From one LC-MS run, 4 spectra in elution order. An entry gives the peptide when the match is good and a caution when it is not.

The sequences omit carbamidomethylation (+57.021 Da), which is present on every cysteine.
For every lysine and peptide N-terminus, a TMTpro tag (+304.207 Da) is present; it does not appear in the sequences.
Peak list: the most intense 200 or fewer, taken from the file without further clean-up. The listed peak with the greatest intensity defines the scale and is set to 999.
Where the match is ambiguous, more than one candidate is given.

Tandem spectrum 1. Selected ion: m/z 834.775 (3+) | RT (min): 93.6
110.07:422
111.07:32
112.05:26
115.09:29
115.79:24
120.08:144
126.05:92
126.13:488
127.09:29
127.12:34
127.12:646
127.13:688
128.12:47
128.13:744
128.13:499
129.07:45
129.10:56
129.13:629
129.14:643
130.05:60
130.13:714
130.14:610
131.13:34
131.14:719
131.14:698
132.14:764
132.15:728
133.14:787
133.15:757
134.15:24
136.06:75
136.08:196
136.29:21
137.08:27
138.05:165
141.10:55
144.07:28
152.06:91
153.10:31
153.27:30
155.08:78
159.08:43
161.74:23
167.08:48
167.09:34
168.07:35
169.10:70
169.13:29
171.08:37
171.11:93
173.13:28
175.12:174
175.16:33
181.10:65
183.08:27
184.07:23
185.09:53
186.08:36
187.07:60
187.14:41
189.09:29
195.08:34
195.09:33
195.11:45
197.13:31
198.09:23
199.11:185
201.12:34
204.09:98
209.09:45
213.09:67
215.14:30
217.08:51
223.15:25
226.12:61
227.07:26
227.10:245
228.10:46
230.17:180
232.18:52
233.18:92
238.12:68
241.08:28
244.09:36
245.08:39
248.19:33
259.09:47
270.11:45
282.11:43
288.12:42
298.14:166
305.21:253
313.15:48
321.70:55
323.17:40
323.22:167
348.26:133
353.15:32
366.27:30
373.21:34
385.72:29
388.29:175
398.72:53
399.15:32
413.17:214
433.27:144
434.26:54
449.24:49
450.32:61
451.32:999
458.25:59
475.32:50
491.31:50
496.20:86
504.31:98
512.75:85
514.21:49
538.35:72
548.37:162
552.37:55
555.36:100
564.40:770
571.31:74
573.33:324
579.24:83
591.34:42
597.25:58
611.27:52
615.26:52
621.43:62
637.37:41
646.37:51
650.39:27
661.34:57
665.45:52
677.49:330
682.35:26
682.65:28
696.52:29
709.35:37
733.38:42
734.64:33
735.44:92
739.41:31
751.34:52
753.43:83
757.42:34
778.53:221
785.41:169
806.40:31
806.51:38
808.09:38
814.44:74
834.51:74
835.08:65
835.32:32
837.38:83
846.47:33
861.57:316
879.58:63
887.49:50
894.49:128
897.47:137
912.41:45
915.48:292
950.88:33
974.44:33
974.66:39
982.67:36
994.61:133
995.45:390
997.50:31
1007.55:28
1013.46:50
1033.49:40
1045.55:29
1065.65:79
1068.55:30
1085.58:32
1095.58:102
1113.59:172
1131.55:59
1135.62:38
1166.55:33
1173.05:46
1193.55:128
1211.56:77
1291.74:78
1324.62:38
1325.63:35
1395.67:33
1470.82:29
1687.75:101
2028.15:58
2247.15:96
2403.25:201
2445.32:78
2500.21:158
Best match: QAS[Phospho]PSGTPTPEADTTLLK
Probability: 99%
Next best: n/a
Mods: phosphorylation on S3; Observed mass: 2501.303 Da; Residues whose order the peaks leave open: S3-G6, P8-T9, P10-E11
Matched peaks: 126.13 (tag reporter), 127.12 (tag reporter), 127.12 (tag reporter), 127.13 (tag reporter), 128.12 (tag reporter), 128.13 (tag reporter), 128.13 (tag reporter), 129.13 (tag reporter), 129.14 (tag reporter), 130.13 (tag reporter), 130.14 (tag reporter), 131.13 (tag reporter), 131.14 (tag reporter), 131.14 (tag reporter), 132.14 (tag reporter), 132.15 (tag reporter), 133.14 (tag reporter), 133.15 (tag reporter), 134.15 (tag reporter), 159.08 (internal GT), 167.08 (internal PS-H2O), 171.11 (internal TP-CO), 181.10 (internal TP-H2O), 185.09 (internal PS), 187.07 (internal AD), 187.14 (internal TL-CO), 189.09 (internal DT-CO), 197.13 (internal TL-H2O), 199.11 (internal TP), 209.09 (internal PE-H2O), 215.14 (internal TL), 217.08 (internal DT), 227.10 (internal PE), 270.11 (internal ADT-H2O), 288.12 (internal ADT), 298.14 (internal PEA), 305.21 (cleaved tag), 413.17 (internal PEAD), 433.27 (b1), 451.32 (y1), 504.31 (b2), 514.21 (internal PEADT), 564.40 (y2), 573.33 (b3-H3PO4), 611.27 (internal PTPEAD), 615.26 (internal PEADTT), 637.37 (y9-H2O^2), 646.37 (y9^2), 677.49 (y3), 757.42 (b5-H3PO4), 778.53 (y4), 814.44 (b6-H3PO4), 837.38 (b5-H2O), 861.57 (y5-H2O), 879.58 (y5), 912.41 (b6), 915.48 (b7-H3PO4), 994.61 (y6), 995.45 (b7-H2O), 1013.46 (b7), 1065.65 (y7), 1113.59 (b9-H3PO4), 1193.55 (b9-H2O), 1211.56 (b9), 1291.74 (y9)

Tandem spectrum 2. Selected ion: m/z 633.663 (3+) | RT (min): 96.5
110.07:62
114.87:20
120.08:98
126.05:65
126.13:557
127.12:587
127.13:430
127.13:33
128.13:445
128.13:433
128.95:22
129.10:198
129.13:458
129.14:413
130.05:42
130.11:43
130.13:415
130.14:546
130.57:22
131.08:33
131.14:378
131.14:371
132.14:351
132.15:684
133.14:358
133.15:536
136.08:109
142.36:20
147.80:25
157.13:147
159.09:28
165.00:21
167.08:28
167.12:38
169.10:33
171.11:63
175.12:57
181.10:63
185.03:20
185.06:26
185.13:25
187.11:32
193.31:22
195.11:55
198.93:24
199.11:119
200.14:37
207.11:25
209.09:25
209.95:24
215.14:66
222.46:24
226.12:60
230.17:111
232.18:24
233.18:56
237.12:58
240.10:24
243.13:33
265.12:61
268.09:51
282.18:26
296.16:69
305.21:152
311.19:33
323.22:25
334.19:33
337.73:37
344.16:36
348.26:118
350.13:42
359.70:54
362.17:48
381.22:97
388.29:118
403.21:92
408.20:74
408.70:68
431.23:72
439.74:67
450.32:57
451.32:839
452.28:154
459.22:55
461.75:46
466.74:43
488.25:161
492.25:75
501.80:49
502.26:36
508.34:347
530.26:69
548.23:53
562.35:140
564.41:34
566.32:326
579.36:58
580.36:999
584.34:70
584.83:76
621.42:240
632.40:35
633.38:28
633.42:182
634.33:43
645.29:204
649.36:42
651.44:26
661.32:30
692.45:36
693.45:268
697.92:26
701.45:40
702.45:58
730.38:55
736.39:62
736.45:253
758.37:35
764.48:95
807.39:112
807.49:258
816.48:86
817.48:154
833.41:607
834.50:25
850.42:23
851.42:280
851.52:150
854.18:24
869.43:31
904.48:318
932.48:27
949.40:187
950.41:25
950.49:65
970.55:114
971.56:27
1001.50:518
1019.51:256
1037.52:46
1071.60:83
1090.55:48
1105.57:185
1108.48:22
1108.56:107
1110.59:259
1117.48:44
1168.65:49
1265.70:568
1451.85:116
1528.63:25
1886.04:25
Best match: FNTS[Phospho]DVSAIEK
Probability: 80%
Next best: FNT[Phospho]SDVSAIEK [20%]
These differ only in where the modification sits.
Observed mass: 1897.967 Da
Matched peaks, assuming the first: 120.08 (imm(F)), 126.13 (tag reporter), 127.12 (tag reporter), 127.13 (tag reporter), 127.13 (tag reporter), 128.13 (tag reporter), 128.13 (tag reporter), 129.13 (tag reporter), 129.14 (tag reporter), 130.13 (tag reporter), 130.14 (tag reporter), 131.14 (tag reporter), 131.14 (tag reporter), 132.14 (tag reporter), 132.15 (tag reporter), 133.14 (tag reporter), 133.15 (tag reporter), 305.21 (cleaved tag), 451.32 (y1), 452.28 (b1), 562.35 (y2-H2O), 566.32 (b2), 580.36 (y2), 649.36 (b3-H2O), 693.45 (y3), 736.39 (b4-H3PO4), 764.48 (y4), 851.42 (b5-H3PO4), 851.52 (y5), 949.40 (b5), 950.49 (b6-H3PO4), 1037.52 (b7-H3PO4), 1108.56 (b8-H3PO4), 1117.48 (b7-H2O)

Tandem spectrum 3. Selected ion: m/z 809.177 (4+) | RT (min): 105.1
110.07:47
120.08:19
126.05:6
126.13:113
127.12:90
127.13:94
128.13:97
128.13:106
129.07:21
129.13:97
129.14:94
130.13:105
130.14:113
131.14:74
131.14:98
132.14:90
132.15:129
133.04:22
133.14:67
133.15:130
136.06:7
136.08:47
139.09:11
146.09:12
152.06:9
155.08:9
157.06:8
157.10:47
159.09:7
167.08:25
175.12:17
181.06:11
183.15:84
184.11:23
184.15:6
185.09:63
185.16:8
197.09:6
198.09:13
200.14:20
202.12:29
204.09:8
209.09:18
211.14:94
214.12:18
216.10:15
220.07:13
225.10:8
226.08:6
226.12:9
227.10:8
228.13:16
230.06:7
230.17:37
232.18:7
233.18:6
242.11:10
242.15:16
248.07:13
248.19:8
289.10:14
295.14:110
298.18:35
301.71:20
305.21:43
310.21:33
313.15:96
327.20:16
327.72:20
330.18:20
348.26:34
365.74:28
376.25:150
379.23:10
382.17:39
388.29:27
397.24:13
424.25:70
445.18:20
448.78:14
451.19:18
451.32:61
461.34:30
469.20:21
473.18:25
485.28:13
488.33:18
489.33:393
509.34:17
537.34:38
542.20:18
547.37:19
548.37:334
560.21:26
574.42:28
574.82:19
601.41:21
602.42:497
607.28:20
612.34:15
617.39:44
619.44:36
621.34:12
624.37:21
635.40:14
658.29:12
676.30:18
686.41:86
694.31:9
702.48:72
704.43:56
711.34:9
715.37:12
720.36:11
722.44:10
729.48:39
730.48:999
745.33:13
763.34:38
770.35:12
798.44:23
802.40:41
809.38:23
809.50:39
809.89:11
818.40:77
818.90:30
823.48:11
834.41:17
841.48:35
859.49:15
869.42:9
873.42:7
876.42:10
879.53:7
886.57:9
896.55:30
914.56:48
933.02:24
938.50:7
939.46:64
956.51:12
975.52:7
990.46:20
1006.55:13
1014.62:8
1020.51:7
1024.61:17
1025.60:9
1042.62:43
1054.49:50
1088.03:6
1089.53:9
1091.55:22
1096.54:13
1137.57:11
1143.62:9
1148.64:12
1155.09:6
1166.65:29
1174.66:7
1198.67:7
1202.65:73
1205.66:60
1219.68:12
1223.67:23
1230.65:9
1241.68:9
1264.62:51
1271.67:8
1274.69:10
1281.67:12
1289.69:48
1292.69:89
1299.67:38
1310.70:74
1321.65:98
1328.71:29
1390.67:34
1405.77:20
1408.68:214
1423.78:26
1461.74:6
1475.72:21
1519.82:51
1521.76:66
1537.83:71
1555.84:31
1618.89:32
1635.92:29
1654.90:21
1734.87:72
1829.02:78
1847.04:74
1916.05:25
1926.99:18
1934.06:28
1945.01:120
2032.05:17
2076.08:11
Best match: ALIQPSQCSPLVNISGPLDHSS[Phospho]PK
Probability: 95%
Next best: n/a
Mods: phosphorylation on S22; Observed mass: 3232.679 Da; Residues whose order the peaks leave open: P5-S6, P10-L11, P17-L18
Matched peaks: 110.07 (imm(H)), 126.13 (tag reporter), 127.12 (tag reporter), 127.13 (tag reporter), 128.13 (tag reporter), 128.13 (tag reporter), 129.13 (tag reporter), 129.14 (tag reporter), 130.13 (tag reporter), 130.14 (tag reporter), 131.14 (tag reporter), 131.14 (tag reporter), 132.14 (tag reporter), 132.15 (tag reporter), 133.04 (imm(C(cam))), 133.14 (tag reporter), 133.15 (tag reporter), 155.08 (internal GP), 157.10 (internal PS-CO), 167.08 (internal PS-H2O), 183.15 (internal PL-CO), 184.15 (internal PL-CO 13C), 185.09 (internal PS), 198.09 (internal SQ-H2O), 200.14 (internal NI-CO), 211.14 (internal PL), 214.12 (internal VN), 216.10 (internal SQ), 220.07 (internal CS-CO), 225.10 (internal HS), 226.12 (internal QP), 228.13 (internal NI), 230.06 (internal CS-H2O), 242.11 (internal SGP), 242.15 (internal IQ), 248.07 (internal CS), 289.10 (internal QC), 295.14 (internal QPS-H2O), 298.18 (internal SPL), 305.21 (cleaved tag), 310.21 (internal PLV), 313.15 (internal QPS), 327.20 (internal LVN), 348.26 (a1), 376.25 (b1), 397.24 (internal SPLV), 424.25 (internal PLVN), 451.32 (y1), 461.34 (a2), 473.18 (internal PSQC), 489.33 (b2), 537.34 (internal PLVNI), 548.37 (y2), 560.21 (internal PSQCS), 574.42 (a3), 602.42 (b3), 612.34 (y9-H3PO4^2), 617.39 (y3-H3PO4), 624.37 (internal PLVNIS), 702.48 (a4), 704.43 (y4-H3PO4), 715.37 (y3), 730.48 (b4), 802.40 (y4), 818.40 (y12^2), 841.48 (y5-H3PO4), 886.57 (a6), 896.55 (b6-H2O), 914.56 (b6), 939.46 (y5), 956.51 (y6-H3PO4), 1024.61 (b7-H2O), 1025.60 (b7-NH3), 1042.62 (b7), 1054.49 (y6), 1088.03 (y17-NH3^2), 1096.54 (y17^2), 1155.09 (y19-H3PO4^2), 1166.65 (y8-H3PO4), 1174.66 (a8), 1202.65 (b8), 1223.67 (y9-H3PO4), 1264.62 (y8), 1271.67 (b9-H2O), 1289.69 (b9), 1310.70 (y10-H3PO4), 1321.65 (y9), 1390.67 (y10-H2O), 1408.68 (y10), 1423.78 (y11-H3PO4), 1521.76 (y11), 1537.83 (y12-H3PO4), 1734.87 (y13), 1847.04 (y15-H3PO4), 1926.99 (y15-H2O), 1934.06 (y16-H3PO4), 1945.01 (y15), 2032.05 (y16)

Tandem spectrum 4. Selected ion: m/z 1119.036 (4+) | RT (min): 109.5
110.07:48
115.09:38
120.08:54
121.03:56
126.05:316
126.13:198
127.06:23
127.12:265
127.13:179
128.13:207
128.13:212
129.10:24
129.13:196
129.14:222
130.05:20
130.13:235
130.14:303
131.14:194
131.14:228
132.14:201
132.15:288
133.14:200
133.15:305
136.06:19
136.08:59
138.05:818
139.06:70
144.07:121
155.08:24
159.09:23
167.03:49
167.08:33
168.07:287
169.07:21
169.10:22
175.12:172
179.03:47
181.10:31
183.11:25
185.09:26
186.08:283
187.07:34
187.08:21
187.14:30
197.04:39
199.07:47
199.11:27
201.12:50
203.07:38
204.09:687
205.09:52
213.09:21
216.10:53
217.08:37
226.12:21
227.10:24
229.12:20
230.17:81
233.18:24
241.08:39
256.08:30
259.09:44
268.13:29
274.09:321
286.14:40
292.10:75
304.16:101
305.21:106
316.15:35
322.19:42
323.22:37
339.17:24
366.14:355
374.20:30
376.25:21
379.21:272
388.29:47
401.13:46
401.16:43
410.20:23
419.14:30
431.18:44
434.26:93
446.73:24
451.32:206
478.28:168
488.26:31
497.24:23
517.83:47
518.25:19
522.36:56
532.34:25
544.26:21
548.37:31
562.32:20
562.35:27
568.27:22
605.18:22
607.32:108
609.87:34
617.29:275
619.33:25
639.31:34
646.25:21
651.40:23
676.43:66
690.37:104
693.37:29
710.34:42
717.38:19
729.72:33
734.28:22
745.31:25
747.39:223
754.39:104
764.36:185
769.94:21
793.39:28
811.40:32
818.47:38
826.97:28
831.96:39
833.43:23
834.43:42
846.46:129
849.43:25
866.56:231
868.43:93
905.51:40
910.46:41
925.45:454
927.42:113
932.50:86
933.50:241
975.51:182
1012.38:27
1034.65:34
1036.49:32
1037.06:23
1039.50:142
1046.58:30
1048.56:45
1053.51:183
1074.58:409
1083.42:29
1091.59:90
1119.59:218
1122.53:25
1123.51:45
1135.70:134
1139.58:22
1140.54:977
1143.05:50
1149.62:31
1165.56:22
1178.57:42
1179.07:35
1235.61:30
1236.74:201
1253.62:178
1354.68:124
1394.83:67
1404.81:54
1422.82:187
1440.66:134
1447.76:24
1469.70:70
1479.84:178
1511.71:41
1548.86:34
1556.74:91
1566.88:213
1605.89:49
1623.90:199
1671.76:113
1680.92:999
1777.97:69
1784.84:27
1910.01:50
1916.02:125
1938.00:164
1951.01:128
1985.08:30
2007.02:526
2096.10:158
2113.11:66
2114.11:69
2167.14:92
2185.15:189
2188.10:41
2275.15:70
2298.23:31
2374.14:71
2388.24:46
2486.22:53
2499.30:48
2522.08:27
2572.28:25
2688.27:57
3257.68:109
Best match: EKPATTWGSGGPCS[Phospho]PTALSDIDSDTISQGNFEVGFR
Probability: 70%
Next best: EKPATTWGSGGPCSPTALS[Phospho]DIDSDTISQGNFEVGFR [15%]; EKPATTWGSGGPCSPT[Phospho]ALSDIDSDTISQGNFEVGFR [10%]
These differ only in where the modification sits.
Observed mass: 4472.115 Da
Matched peaks, assuming the first: 120.08 (imm(F)), 126.13 (tag reporter), 127.12 (tag reporter), 127.13 (tag reporter), 128.13 (tag reporter), 128.13 (tag reporter), 129.13 (tag reporter), 129.14 (tag reporter), 130.13 (tag reporter), 130.14 (tag reporter), 131.14 (tag reporter), 131.14 (tag reporter), 132.14 (tag reporter), 132.15 (tag reporter), 133.14 (tag reporter), 133.15 (tag reporter), 155.08 (internal GP), 159.09 (imm(W)), 169.10 (internal PA), 175.12 (y1), 181.10 (internal PT-H2O), 183.11 (internal LS-H2O), 199.07 (internal DT-H2O), 199.11 (internal PT), 201.12 (internal LS), 203.07 (internal SD), 216.10 (internal SQ), 217.08 (internal DT), 229.12 (internal DI), 304.16 (y5^2), 305.21 (cleaved tag), 316.15 (internal LSD), 322.19 (y2), 379.21 (y3), 419.14 (internal DSDT), 431.18 (internal SDID), 434.26 (b1), 478.28 (y4), 517.83 (b4^2), 518.25 (y9-H2O^2), 607.32 (y5), 609.87 (b6-H2O^2), 754.39 (y6), 831.96 (b11-H2O^2), 866.56 (b2), 868.43 (y7), 925.45 (y8), 1034.65 (b4), 1036.49 (y9-NH3), 1053.51 (y9), 1122.53 (y10-H2O), 1123.51 (y10-NH3), 1135.70 (b5), 1140.54 (y10), 1143.05 (b16-H2O^2), 1178.57 (b17-H2O^2), 1179.07 (b17-H2O^2 13C), 1235.61 (y11-H2O), 1236.74 (b6), 1253.62 (y11), 1354.68 (y12), 1394.83 (a7), 1404.81 (b7-H2O), 1422.82 (b7), 1469.70 (y13), 1479.84 (b8), 1548.86 (b9-H2O), 1556.74 (y14), 1566.88 (b9), 1605.89 (b10-H2O), 1623.90 (b10), 1671.76 (y15), 1680.92 (b11), 1777.97 (b12), 1784.84 (y16), 1910.01 (a13), 1938.00 (b13), 2007.02 (b14-H3PO4), 2374.14 (b17)

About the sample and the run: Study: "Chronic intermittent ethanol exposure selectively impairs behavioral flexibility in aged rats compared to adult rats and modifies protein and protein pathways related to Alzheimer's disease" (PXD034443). Sample source (organism): Rattus norvegicus. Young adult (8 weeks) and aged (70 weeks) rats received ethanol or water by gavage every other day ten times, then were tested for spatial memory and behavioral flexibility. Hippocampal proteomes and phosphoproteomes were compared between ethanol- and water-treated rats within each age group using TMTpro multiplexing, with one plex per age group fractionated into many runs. The sample: material: hippocampus; time: aged (70 weeks old at start); extract: phosphopeptide enrichment; tmt mix: ethanol gavage and water gavage rats; fraction: 11. The peptides come from proteins digested with trypsin. The instrument in this experiment was Q Exactive HF.